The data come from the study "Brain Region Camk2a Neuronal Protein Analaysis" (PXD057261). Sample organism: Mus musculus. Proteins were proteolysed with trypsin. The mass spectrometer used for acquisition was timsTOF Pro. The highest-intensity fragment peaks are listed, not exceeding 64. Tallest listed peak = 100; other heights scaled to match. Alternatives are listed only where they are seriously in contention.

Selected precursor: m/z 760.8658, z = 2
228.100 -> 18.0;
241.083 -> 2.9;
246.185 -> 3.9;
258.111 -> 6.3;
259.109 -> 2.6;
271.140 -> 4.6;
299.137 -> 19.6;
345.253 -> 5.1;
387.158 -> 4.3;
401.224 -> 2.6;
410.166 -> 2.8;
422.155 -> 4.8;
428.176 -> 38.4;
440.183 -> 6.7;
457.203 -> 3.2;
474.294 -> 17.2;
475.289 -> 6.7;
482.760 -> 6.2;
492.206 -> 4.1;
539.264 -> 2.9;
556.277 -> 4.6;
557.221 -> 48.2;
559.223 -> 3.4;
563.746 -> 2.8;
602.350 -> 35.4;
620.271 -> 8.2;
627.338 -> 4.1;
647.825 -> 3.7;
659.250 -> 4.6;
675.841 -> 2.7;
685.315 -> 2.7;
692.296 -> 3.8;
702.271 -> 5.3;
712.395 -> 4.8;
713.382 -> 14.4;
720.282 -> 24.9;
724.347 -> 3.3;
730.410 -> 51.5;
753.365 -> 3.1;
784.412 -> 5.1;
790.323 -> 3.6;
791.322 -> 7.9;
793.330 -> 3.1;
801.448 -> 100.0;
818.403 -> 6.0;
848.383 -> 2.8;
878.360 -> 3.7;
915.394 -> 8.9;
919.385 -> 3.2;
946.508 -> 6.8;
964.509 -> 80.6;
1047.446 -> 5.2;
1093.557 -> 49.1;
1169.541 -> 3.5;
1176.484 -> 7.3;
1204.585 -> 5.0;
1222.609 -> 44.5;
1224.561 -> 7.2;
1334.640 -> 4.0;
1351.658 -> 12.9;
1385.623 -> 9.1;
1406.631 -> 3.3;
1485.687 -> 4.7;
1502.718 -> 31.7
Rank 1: [Formyl]-AAGAEEYAQQEVVK (fairly confident, 90%)
Modifications: formylation on the N-terminus; Formula: C65H101N17O25; Precursor mass error: +1.0 ppm; Intensity explained: 78%; Bond coverage: 11 of 13; Order taken from the database: A1-A2, V13-K14
Fragment matches:
228.100 -> 18.0 [b3];
241.083 -> 2.9 [?];
246.185 -> 3.9 [y2];
258.111 -> 6.3 [int QE];
259.109 -> 2.6 [?];
271.140 -> 4.6 [a4];
299.137 -> 19.6 [b4];
345.253 -> 5.1 [y3];
387.158 -> 4.3 [?];
401.224 -> 2.6 [y7++];
410.166 -> 2.8 [b5-H2O];
422.155 -> 4.8 [int EEY];
428.176 -> 38.4 [b5];
440.183 -> 6.7 [?];
457.203 -> 3.2 [int AQQE];
474.294 -> 17.2 [y4];
475.289 -> 6.7 [?];
482.760 -> 6.2 [y8++];
492.206 -> 4.1 [?];
539.264 -> 2.9 [?];
556.277 -> 4.6 [?];
557.221 -> 48.2 [b6];
559.223 -> 3.4 [?];
563.746 -> 2.8 [?];
602.350 -> 35.4 [y5];
620.271 -> 8.2 [?];
627.338 -> 4.1 [?];
647.825 -> 3.7 [?];
659.250 -> 4.6 [?];
675.841 -> 2.7 [y12++];
685.315 -> 2.7 [?];
692.296 -> 3.8 [?];
702.271 -> 5.3 [b7-H2O];
712.395 -> 4.8 [y6-H2O];
713.382 -> 14.4 [y6-NH3];
720.282 -> 24.9 [b7];
724.347 -> 3.3 [?];
730.410 -> 51.5 [y6];
753.365 -> 3.1 [?];
784.412 -> 5.1 [y7-NH3];
790.323 -> 3.6 [?];
791.322 -> 7.9 [b8];
793.330 -> 3.1 [?];
801.448 -> 100.0 [y7];
818.403 -> 6.0 [?];
848.383 -> 2.8 [?];
878.360 -> 3.7 [?];
915.394 -> 8.9 [?];
919.385 -> 3.2 [b9];
946.508 -> 6.8 [y8-H2O];
964.509 -> 80.6 [y8];
1047.446 -> 5.2 [b10];
1093.557 -> 49.1 [y9];
1169.541 -> 3.5 [?];
1176.484 -> 7.3 [b11];
1204.585 -> 5.0 [y10-H2O];
1222.609 -> 44.5 [y10];
1224.561 -> 7.2 [?];
1334.640 -> 4.0 [?];
1351.658 -> 12.9 [?];
1385.623 -> 9.1 [?];
1406.631 -> 3.3 [?];
1485.687 -> 4.7 [?];
1502.718 -> 31.7 [?]